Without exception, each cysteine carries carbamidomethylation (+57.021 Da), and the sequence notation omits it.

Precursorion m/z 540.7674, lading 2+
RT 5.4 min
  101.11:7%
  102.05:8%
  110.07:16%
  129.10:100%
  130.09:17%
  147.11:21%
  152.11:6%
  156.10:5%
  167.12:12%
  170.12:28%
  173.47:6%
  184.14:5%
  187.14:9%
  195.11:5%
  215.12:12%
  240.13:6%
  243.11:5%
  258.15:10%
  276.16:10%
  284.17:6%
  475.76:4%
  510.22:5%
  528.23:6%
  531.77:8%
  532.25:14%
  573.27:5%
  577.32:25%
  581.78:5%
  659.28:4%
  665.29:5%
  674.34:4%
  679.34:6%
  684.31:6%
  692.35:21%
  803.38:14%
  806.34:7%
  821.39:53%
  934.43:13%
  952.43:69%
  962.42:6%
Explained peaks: 129.10 is y1-18, 952.43 is y7, 821.39 is y6, 577.32 is y4, 147.11 is y1, 692.35 is y5, 130.09 is y1-17, 532.25 is precursor-17^2, 803.38 is y6-18, 934.43 is b7, 276.16 is y2, 258.15 is y2-18, 102.05 is imm(E), 531.77 is precursor-18^2, 101.11 is a1, 243.11 is b2-17, 674.34 is y5-18
Interpretation: KMEDSK[hydroxyisobutyryl]EK
Assignment confidence: fairly high, 85%
Lower-ranked matches: -
Elemental formula: C44H77N11O18S | Calculated monoisotopic mass: 1079.5169 Da | Precursor error: +3.1 ppm | Share of listed intensity explained: 70% | Backbone bonds with an ion: 6 of 7 | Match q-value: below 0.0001 | From protein: Ras-related protein Ral-A (Rala, P63321) | Residues: 179-186 | Species: Mus musculus | Neutral mass: 1079.520 Da | Order not shown by the fragments: S5-K6

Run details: Organism: Mus musculus. Enzyme: trypsin. How were the spectra acquired? On Q Exactive Plus, using HCD.